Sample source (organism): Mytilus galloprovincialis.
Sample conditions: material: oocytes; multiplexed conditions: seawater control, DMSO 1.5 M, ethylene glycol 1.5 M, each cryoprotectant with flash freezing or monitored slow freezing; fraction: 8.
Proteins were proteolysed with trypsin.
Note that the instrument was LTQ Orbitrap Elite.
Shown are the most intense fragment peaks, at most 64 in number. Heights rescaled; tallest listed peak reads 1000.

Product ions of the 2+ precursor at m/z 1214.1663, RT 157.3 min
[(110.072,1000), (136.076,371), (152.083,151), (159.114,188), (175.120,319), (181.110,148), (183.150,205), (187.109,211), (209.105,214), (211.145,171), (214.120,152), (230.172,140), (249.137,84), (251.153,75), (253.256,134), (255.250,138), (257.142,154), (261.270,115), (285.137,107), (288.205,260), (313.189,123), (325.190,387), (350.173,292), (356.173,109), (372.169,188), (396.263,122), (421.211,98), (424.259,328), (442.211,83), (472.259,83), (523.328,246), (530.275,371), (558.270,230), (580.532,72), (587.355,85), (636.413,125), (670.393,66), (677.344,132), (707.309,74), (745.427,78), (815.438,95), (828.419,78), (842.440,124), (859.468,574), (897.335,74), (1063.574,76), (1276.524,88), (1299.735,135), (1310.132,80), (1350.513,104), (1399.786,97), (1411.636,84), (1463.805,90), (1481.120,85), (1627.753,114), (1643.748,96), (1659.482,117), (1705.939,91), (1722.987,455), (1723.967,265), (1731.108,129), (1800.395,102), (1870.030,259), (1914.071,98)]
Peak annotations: 175.120 (y1 +R), 288.205 (y2 +I), 587.355 (y5 +AVE), 745.427 (y7 +GT), 859.468 (y8 +N), 1299.735 (y12), 1722.987 (y16), 187.109 (b2 +SV), 350.173 (b3 +Y), 421.211 (b4 +A), 558.270 (b5 +H), 670.393 (y6-18), 842.440 (y8-17), 159.114 (a2), 530.275 (a5), 181.110 (internal AH-28), 183.150 (internal PI-28), 209.105 (internal AH), 211.145 (internal PI), 214.120 (internal NV), 257.142 (internal HF-28), 285.137 (internal HF), 313.189 (internal NVV), 325.190 (internal PIN), 356.173 (internal AHF), 372.169 (internal YAH), 424.259 (internal PINV), 472.259 (internal FPIN), 523.328 (internal PINVV), 636.413 (internal PINVVL), 110.072 (imm(H)), 136.076 (imm(Y))
Match: SVYAHFPINVVLLDNGTAVEIR
Estimated probability: 0.99
PTMs: none
Explained intensity: 68%
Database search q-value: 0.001
Protein match: Large ribosomal subunit protein uL6 (MGAL_10B005528, A0A8B6D5A0)
Location: 125-146
Neutral mass: 2426.318 Da